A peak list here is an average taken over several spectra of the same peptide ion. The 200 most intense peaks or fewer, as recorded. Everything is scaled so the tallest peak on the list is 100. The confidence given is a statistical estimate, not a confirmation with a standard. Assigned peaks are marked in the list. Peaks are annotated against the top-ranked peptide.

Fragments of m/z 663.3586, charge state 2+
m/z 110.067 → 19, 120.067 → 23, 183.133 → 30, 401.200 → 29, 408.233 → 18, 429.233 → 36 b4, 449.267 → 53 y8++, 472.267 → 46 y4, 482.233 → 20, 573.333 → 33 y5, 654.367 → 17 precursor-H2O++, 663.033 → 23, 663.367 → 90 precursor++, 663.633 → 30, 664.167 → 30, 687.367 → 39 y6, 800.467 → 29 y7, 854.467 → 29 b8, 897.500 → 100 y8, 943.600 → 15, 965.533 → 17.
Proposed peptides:
1. Q(pyro)GFLPLNTPVEK (probable)
PTMs: cyclisation to pyroglutamate on Q1 | Chemical formula: C62H96N14O18 | Calculated mass: 1324.7027 Da | Intensity explained: 65% | Organism: Rattus norvegicus | Stretches of unproven order: Q1-L4, P9-K12

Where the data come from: Sample: Rattus norvegicus. Dissociation method: CID.